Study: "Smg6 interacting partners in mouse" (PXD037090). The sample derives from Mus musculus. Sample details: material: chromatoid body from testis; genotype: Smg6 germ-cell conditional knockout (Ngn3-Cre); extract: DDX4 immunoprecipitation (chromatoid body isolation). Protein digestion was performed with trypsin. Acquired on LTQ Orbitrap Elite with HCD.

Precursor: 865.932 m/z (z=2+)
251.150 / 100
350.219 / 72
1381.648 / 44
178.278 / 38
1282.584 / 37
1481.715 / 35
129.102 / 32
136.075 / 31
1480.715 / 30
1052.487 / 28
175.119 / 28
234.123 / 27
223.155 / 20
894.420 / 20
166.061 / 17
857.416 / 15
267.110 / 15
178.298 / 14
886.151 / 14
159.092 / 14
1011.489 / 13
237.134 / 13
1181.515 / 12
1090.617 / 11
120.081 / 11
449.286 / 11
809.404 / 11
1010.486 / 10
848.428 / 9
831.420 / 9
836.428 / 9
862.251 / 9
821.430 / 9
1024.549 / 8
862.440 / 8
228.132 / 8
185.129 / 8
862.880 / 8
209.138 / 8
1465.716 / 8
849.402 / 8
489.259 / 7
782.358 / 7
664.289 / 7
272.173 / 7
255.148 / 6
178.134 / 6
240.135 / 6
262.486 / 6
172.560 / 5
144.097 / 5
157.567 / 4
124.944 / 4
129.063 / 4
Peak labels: 175.119 [y1], 894.420 [y8], 1052.487 [y10], 1181.515 [y11], 1282.584 [y12], 1381.648 [y13], 1480.715 [y14], 809.404 [y15++], 251.150 [b2], 350.219 [b3], 449.286 [b4], 223.155 [a2], 857.416 [precursor-NH3++], 209.138 [int HV-CO], 237.134 [int HV], 120.081 [immonium F], 1481.715 [y14 iso1]
Rank 1: LHVVTEGTGPMAEFSR
Reliability: 99%
Alternatives: none close
PTMs: none
Explained intensity: 55%
Bonds covered: 8 of 15
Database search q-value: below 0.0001
Protein: BTB/POZ domain-containing protein KCTD19 (Kctd19, Q562E2)
Protein positions: 512-527
Protein's organism: Mus musculus
Order taken from the database: G7-T8, G9-S15